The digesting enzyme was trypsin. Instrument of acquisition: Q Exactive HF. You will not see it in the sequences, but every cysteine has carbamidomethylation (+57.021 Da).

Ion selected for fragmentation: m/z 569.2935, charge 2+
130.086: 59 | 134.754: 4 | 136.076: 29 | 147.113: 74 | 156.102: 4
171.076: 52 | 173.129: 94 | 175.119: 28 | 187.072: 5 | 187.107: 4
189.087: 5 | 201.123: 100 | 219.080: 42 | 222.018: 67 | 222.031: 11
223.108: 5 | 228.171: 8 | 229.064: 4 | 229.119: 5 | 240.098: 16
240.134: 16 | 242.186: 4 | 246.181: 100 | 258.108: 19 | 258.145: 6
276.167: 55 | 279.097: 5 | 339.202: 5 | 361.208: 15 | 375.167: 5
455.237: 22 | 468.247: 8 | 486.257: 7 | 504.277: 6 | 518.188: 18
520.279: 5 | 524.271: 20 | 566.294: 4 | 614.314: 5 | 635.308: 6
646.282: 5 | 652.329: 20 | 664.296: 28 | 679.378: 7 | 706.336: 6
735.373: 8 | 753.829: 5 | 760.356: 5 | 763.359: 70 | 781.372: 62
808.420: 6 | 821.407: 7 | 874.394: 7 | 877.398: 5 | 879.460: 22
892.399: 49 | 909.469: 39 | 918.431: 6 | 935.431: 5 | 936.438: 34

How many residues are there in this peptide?
It contains 9 residues.

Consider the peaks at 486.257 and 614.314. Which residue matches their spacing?
Spacing 128.057 -> glutamine (Q), residue mass 128.059.

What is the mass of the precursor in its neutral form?
Result 1136.572 Da; calc: (m/z − 1.00728) × 2.

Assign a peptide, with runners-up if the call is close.
DLKEQYDVK
Reliability: 99%

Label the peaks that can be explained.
[(130.09, "y1-17"), (136.08, "imm(Y)"), (147.11, "y1"), (201.12, "a2"), (228.17, "y2-18"), (229.12, "b2"), (240.10, "int. EQ-18"), (242.19, "int. LK"), (246.18, "y2"), (258.11, "int. EQ"), (279.10, "int. YD"), (339.20, "b3-18"), (361.21, "y3"), (455.24, "y7(2+)"), (468.25, "b4-18"), (486.26, "b4"), (524.27, "y4"), (614.31, "b5"), (635.31, "y5-17"), (652.33, "y5"), (760.36, "b6-17"), (763.36, "y6-18"), (781.37, "y6"), (874.39, "b7-18"), (892.40, "b7"), (909.47, "y7")]
Probably co-isolated: EKAELVYER (2+, m/z 568.80): y1 175.12, b2 258.15, y4 566.29, y5 679.38, y6 808.42, y7 879.46